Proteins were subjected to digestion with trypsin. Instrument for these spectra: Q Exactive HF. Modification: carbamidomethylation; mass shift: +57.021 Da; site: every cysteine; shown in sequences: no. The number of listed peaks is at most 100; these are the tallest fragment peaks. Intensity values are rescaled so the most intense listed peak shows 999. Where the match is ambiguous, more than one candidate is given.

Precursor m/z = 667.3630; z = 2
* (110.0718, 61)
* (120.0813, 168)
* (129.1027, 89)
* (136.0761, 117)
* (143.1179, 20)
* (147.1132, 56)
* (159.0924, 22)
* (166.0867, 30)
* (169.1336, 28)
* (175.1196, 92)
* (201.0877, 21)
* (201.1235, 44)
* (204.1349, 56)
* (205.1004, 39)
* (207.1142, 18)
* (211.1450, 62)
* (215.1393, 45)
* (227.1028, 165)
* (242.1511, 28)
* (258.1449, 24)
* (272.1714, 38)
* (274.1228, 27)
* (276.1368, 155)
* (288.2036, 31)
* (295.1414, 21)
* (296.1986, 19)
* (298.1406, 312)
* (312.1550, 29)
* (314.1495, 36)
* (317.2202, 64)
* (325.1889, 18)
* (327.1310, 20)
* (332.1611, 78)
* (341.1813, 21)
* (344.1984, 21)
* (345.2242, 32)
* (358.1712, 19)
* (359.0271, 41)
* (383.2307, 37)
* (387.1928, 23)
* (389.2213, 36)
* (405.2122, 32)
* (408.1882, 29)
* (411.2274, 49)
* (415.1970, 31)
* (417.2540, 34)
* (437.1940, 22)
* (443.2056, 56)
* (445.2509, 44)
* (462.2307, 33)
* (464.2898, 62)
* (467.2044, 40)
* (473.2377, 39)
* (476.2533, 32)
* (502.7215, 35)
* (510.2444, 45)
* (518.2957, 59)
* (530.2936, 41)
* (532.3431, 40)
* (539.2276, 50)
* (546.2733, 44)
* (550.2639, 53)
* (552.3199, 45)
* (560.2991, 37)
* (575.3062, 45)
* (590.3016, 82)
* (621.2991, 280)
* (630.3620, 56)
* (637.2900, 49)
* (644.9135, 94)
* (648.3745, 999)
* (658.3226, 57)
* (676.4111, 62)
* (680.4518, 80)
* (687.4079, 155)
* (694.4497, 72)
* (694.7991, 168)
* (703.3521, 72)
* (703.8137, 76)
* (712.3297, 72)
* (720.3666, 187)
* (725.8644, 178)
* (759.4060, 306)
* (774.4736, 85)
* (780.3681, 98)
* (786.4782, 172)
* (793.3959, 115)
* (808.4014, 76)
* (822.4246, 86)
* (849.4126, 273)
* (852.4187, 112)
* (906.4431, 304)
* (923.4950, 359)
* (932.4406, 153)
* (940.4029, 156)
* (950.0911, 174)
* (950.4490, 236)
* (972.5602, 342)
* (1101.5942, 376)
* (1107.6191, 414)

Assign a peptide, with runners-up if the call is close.
PEALFQPSFLGK 0.99

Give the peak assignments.
| m/z | ion |
|---|---|
| 120.0813 | imm(F) |
| 129.1027 | y1-H2O |
| 147.1132 | y1 |
| 204.1349 | y2 |
| 227.1028 | b2 |
| 298.1406 | b3 |
| 314.1495 | internal PSF-H2O |
| 317.2202 | y3 |
| 332.1611 | internal PSF |
| 383.2307 | a4 |
| 389.2213 | internal LFQ |
| 405.2122 | internal SFLG |
| 411.2274 | b4 |
| 464.2898 | y4 |
| 630.3620 | y6-H2O |
| 648.3745 | y6 |
| 759.4060 | y7-NH3 |
| 852.4187 | b8-H2O |
| 923.4950 | y8 |
| 1107.6191 | y10 |

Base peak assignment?
m/z: 648.3745 | Ion: y6 | Description: the last 6 residues (PSFLGK), charge 1+

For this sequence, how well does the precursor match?
We calculate m/z 667.3612, so the error is +2.7 ppm.

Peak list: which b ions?
b2, b3 and b4.